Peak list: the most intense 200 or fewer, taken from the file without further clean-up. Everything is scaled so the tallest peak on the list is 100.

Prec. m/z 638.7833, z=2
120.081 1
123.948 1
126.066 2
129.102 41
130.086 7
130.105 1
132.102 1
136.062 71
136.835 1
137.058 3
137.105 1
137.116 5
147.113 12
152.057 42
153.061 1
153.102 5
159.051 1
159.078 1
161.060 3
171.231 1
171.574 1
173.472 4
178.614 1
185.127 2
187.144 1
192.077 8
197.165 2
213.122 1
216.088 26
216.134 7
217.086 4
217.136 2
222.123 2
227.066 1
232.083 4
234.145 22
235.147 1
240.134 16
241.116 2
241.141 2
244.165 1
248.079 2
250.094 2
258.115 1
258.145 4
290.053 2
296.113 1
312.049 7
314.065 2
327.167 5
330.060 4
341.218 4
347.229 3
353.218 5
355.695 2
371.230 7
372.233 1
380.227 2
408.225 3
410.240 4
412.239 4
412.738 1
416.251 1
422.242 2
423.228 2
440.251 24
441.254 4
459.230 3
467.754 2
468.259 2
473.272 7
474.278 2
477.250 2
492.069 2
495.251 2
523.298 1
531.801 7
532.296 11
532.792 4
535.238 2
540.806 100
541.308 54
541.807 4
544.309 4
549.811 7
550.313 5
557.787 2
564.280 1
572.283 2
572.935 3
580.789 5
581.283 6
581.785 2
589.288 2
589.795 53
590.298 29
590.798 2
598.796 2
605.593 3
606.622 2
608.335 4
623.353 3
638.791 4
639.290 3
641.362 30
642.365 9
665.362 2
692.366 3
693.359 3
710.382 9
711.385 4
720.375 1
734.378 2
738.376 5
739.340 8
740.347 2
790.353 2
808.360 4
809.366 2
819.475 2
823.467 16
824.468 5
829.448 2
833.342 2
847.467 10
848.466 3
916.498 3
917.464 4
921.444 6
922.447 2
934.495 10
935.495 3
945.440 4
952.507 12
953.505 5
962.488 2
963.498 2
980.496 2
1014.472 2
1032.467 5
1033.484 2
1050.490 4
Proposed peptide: KELS[+79.9663]PAGS[+79.9663]ISK (0.99)
Elemental formula: C48H87N13O23P2 | Explained intensity: 36% | Protein match: Poly(A)-specific ribonuclease PARN (PARN, O95453) | Residues: 616-626 | Precursor neutral mass: 1275.552 Da | Residues whose order the peaks leave open: K1-E2, P5-S8
Identified fragments:
* 589.795 = p-H3PO4++
* 129.102 = y1-H2O
* 641.362 = y7-H3PO4
* 590.298 = p-H3PO4++ iso1
* 440.251 = b4-H3PO4
* 234.145 = y2
* 240.134 = b2-H2O
* 147.113 = y1
* 642.365 = y7-H3PO4 iso1
* 739.340 = y7
* 473.272 = y5-H3PO4
* 216.134 = y2-H2O
* 371.230 = b3
* 130.086 = y1-NH3
* 921.444 = y9-H3PO4
* 353.218 = b3-H2O
* 808.360 = y8-H3PO4
* 945.440 = b9-H3PO4
* 638.791 = p++
* 544.309 = y6-H3PO4
* 441.254 = b4-H3PO4 iso1
* 258.145 = b2
* 1050.490 = y10-H3PO4
* 608.335 = b6-H3PO4
* 639.290 = p++ iso1
* 347.229 = y3
* 590.798 = p-H3PO4++ iso2
* 241.116 = b2-NH3
* 922.447 = y9-H3PO4 iso1
* 740.347 = y7 iso1
* 809.366 = y8-H3PO4 iso1
* 665.362 = b7-H3PO4
* 474.278 = y5-H3PO4 iso1
* 217.136 = y2-H2O iso1
* 241.141 = b2-H2O iso1
* 372.233 = b3 iso1
* 416.251 = y4-H3PO4
* 130.105 = y1-H2O iso1
* 235.147 = y2 iso1

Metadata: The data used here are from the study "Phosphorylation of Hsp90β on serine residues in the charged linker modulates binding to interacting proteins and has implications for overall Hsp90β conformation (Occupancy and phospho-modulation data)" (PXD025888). The specimen is from Homo sapiens. These spectra were measured on Orbitrap Fusion.